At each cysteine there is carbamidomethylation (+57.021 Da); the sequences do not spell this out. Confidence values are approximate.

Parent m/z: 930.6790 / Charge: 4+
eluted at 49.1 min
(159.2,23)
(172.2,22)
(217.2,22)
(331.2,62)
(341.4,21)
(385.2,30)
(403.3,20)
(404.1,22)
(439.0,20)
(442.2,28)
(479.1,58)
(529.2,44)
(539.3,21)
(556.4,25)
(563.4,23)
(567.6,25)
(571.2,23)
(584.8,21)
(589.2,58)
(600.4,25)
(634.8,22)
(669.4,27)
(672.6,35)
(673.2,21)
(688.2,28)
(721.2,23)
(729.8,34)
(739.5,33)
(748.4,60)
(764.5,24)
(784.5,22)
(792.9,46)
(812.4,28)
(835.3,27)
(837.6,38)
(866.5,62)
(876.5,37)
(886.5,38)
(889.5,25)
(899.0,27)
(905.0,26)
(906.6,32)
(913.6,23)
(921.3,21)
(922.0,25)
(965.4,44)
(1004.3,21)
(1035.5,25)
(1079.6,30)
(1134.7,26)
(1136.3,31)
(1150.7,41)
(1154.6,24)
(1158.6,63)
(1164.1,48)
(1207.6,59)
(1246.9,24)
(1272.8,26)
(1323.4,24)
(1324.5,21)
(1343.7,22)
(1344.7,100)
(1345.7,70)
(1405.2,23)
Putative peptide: NGSFWRPPPLN(+0.98)PYLHGM(+15.99)SEEQETEAFVEEPSK, 0.50; or N(+0.98)GSFWRPPPLNPYLHGM(+15.99)SEEQETEAFVEEPSK, 0.05
The fragments leave the site open.
Observed mass: 3718.687 Da
Assigned peaks (top candidate):
- y3, 331.2
- b6, 748.4
- y5, 589.2
- b20 2+, 1164.1
- y8, 906.6
- y10, 1136.3
- y6 or y18-H2O 3+, 688.2
- y7, 835.3
- b10-H2O, 1134.7
- y9, 1035.5
- b15 2+ or y8-NH3, 889.5
- b13 2+, 764.5
- y5-H2O, 571.2
- immonium W, 159.2
- y2-NH3, 217.2
- b2, 172.2

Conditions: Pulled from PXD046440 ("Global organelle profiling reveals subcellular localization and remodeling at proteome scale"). Species listed for the study: Homo sapiens and Human coronavirus OC43. The study maps the subcellular location of human proteins by immuno-capture of organelles and subcellular structures from HEK293 cells carrying CRISPR-introduced endogenous tags, followed by mass spectrometry. It also profiles how protein localization changes after infection with coronavirus OC43. A centrifugation-based nuclear/organelle/cytosol fractionation complements the immunoprecipitations. The sample: strain: HEK293; material: cells. The protease here was trypsin. The mass spectrometer used was Orbitrap Fusion Lumos, with HCD as the fragmentation method. Fragment masses are of low resolution, good to about 0.5 m/z.